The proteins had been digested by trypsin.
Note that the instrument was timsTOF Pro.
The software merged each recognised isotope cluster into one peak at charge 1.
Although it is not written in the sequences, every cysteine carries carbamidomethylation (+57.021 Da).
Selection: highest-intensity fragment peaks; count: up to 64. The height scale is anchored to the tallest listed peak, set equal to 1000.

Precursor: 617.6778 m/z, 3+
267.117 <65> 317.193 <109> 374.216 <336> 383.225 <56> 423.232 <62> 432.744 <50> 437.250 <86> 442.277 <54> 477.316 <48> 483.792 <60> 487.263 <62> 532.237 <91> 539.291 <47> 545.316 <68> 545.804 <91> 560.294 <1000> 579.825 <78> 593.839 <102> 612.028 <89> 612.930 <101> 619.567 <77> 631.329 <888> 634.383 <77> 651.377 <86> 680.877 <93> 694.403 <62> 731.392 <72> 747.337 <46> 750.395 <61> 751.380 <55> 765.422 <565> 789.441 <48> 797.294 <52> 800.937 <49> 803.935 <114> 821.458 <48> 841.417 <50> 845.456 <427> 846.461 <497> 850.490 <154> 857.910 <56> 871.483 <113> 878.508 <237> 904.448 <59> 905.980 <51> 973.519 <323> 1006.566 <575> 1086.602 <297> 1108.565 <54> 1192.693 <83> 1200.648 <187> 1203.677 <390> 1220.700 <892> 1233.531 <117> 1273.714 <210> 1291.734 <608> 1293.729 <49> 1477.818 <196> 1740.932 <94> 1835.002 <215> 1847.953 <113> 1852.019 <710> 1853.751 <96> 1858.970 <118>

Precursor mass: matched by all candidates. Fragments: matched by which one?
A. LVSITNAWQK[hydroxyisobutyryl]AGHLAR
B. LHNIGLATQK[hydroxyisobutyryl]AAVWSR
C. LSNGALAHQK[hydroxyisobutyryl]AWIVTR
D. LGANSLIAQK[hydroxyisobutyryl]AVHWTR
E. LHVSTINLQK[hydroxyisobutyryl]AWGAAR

E = LHVSTINLQK[hydroxyisobutyryl]AWGAAR. b and y ions with a match: 0 for A, 1 for B, 0 for C, 0 for D and 19 for E.

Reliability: strong
Peak assignments: y5 560.294 | b10 1220.700 | y6 631.329 | b11 1291.734 | b9 1006.566 | b7 765.422 | y7 845.456 | b10-NH3 1203.677 | y4 374.216 | y8 973.519 | y9 1086.602 | b8 878.508 | b11-H2O 1273.714 | b12 1477.818 | y10 1200.648 | y3 317.193 | b6 651.377 | b4 437.250 | y7²⁺ 423.232 | y8²⁺ 487.263 | y14²⁺ 800.937